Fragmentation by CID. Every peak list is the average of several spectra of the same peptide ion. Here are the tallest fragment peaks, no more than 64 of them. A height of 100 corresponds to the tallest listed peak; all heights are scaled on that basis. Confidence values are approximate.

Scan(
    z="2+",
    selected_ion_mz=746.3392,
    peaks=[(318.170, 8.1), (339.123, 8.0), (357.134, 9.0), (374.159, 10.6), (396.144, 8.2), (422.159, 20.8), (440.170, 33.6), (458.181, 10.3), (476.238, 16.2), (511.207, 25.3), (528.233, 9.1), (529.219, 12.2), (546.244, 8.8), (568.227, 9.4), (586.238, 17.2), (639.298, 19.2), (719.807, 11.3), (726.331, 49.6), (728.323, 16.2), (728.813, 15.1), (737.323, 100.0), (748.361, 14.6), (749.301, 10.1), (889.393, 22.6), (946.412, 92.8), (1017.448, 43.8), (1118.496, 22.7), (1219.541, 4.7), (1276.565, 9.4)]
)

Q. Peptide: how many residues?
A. 15 residues long.

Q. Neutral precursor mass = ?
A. Neutral mass = 2 × (m/z − 1.00728) = 1490.664 Da.

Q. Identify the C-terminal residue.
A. Lysine, K.

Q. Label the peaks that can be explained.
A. 318.170 (y3); 357.134 (b4-NH3); 374.159 (b4); 458.181 (b5-NH3); 476.238 (y5); 528.233 (b6-H2O); 529.219 (b6-NH3); 546.244 (b6); 586.238 (b7-NH3); 639.298 (y6); 726.331 (y7); 737.323 (precursor-H2O++); 749.301 (b8-NH3); 889.393 (y8); 946.412 (y9); 1017.448 (y10); 1118.496 (y11); 1219.541 (y12); 1276.565 (y13)

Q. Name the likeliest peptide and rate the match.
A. {"QSGTTAGYSYSAGNK": 0.99}

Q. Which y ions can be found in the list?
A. y3, y5, y6, y7, y8, y9, y10, y11, y12 and y13.

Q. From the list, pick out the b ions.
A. b4 and b6.